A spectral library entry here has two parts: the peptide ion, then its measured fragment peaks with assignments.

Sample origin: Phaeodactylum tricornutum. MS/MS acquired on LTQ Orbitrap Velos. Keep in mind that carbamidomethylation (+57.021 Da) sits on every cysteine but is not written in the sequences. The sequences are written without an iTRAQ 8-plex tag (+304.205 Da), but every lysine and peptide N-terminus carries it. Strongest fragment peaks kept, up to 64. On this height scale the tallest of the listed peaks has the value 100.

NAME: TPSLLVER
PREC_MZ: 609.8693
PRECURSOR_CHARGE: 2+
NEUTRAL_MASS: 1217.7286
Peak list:
110.071=26.46
112.087=11.02 R-NH3 immonium
129.102=11.30
136.075=12.43
141.093=8.67
143.100=11.27
144.081=5.00
145.106=8.63
149.044=15.40
157.098=8.90
158.091=14.12 y1-NH3
159.104=13.06
161.110=14.28
163.112=5.40
167.081=8.18
175.118=100.00 y1
183.149=5.14
185.092=15.90
201.124=8.54
201.183=33.55
203.183=12.36
205.189=9.06
219.195=9.61
221.083=19.12
229.117=6.00
266.999=8.44
269.124=9.40
280.166=17.39 internal-PSL-H2O
281.050=13.17
285.009=27.43
287.134=13.41 y2-NH3
298.176=31.16 internal-PSL
299.061=9.04
304.161=9.22 y2
355.068=26.34
360.246=5.10
362.230=16.37
376.245=7.68
383.263=7.45
386.204=5.62 y3-NH3
388.245=25.96
399.221=5.55
400.984=8.09
402.786=5.17
403.229=8.46 y3
406.256=13.56 b1
411.258=19.22 internal-PSLL
442.293=16.88
462.271=6.16
477.292=5.58
510.329=5.53 internal-PSLLV
516.311=12.81 y4
590.343=6.97 b3
629.398=13.35 y5
685.411=6.78 b4-H2O
703.420=9.13 b4
716.423=14.85 y6
795.463=7.58 y7-H2O
813.480=61.55 y7
870.505=22.04
871.488=11.83
914.525=33.82
1071.603=6.79
1076.630=10.54
ID confidence: 99%

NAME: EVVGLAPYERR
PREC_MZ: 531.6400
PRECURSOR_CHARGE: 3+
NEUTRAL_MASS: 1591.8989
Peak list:
110.071=32.65
129.102=17.43
136.075=27.41 Y immonium
141.102=21.58
145.100=13.80
147.110=15.64
153.106=27.49
153.111=28.08
157.097=34.82
158.081=33.92
159.104=34.02
160.088=15.87
161.110=40.73
162.094=28.53
163.110=19.59
166.113=82.06 y2^2
175.118=40.01 y1
201.183=43.79
203.183=24.61
205.190=16.89
218.648=22.96
219.194=49.43
221.194=32.53
223.201=13.36
273.620=15.79
274.685=13.64
345.207=21.17
352.179=21.58 y5-NH3^2
360.692=42.20 y5^2
413.737=20.64
418.291=33.18
434.252=31.66 b1
451.314=77.04
481.264=22.37 y8^2
498.620=84.24
499.283=22.81
499.310=21.52
515.307=19.22 b2-H2O
526.315=23.17
527.709=16.50
533.319=35.59 b2
548.364=21.36
552.362=14.34
580.330=24.47 y10^2
582.858=24.25
632.386=15.56 b3
635.047=14.19
644.855=50.50
686.862=15.88
687.930=17.97
689.408=100.00 b4
703.350=26.81 y5-NH3
718.901=26.91
720.376=55.62 y5
723.400=16.79
723.905=33.10
725.902=37.08
791.413=15.11 y6
802.491=51.99 b5
873.527=19.94 b6
961.517=17.67 y8
1005.961=13.38
1859.892=19.33
1962.497=15.26
ID confidence: 99%

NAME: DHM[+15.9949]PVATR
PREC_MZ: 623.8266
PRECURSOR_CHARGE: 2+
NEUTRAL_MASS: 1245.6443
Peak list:
109.859=7.11
110.071=38.96 H immonium
110.113=6.49
112.086=7.72 R-NH3 immonium
141.096=7.18
141.101=7.23
143.103=8.90
145.107=9.20
156.077=7.73
157.098=14.88
158.093=13.75 y1-NH3
159.104=41.27
160.087=41.22
161.110=35.04
161.254=6.66
162.094=31.42
162.113=45.17
163.098=31.74
165.118=8.65
169.133=21.37
175.118=94.15 y1
192.182=6.63
197.127=10.57
201.183=26.01
203.184=15.55
206.524=7.49
221.103=14.53
236.275=6.83
253.093=9.96
259.139=29.70 y2-NH3
268.158=7.85
279.152=22.96
320.669=10.91
322.235=12.09
339.112=11.42
347.203=15.37 y3
351.198=8.88
352.671=7.87
397.810=6.66
419.230=9.79
420.235=97.15 b1
421.231=12.54 b1 iso1
451.324=8.07
500.286=16.80
526.297=13.39 y5-NH3
529.295=40.39 a2
541.306=52.15
543.325=49.73 y5
557.295=25.56 b2
572.370=7.20
591.825=37.97 precursor-CH4SO^2
592.320=15.68 precursor-CH4SO^2 iso1
609.336=9.47
626.360=28.84 y6-CH4SO
640.330=21.78 b3-CH4SO
705.856=7.10
729.531=7.10
763.418=100.00 y7-CH4SO
791.504=6.77
878.442=68.53
879.435=24.62
1036.548=12.53
1038.561=7.95
1042.555=10.10
ID confidence: 99%

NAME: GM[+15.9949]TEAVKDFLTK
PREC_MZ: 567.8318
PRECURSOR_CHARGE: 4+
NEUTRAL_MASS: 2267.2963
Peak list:
102.055=14.66 E immonium
141.093=9.74
143.100=6.33
145.101=9.25
145.109=6.61
153.111=4.99
201.183=35.23
203.184=13.70
219.194=35.45
221.194=18.54
223.201=6.63
231.097=6.34 internal-TE
235.108=9.96
255.138=9.14
276.685=8.20 y2^2
282.658=6.19
296.656=14.89
305.215=12.57 whole tag
305.661=7.31
347.180=12.83
361.177=37.96
362.233=17.54 b1
370.182=15.19
388.285=8.07
396.696=15.99
405.701=10.16
451.316=52.69 y1
461.301=10.50
474.259=9.55
509.267=28.49 b2
518.807=40.53
534.352=5.27 y2-H2O
548.332=25.66 internal-KD
551.360=6.04
552.364=100.00 y2
592.306=11.76 b3-H2O
603.410=6.42 internal-AVK
610.315=21.31 b3
647.402=15.27 internal-VKD
647.876=6.66
665.448=33.91 y3
667.406=7.07
671.385=11.10 b7^2
675.360=5.57 b4-CH4SO
680.424=29.74 y6^2
696.898=17.86
718.439=17.19 internal-AVKD
719.890=5.82 b8-H2O^2
720.953=5.31 y7-H2O^2
728.396=6.80
728.897=60.99 b8^2
729.957=15.76 y7^2
739.358=24.56 b4
746.397=7.02 b5-CH4SO
765.477=35.55 y8^2
770.434=8.18
788.436=4.95
792.385=5.99 b5-H2O
802.433=28.37 b9^2
810.395=47.46 b5
812.516=10.43 y4
858.973=5.18 b10^2
909.469=5.13 b6
927.545=12.52 y5
ID confidence: 99%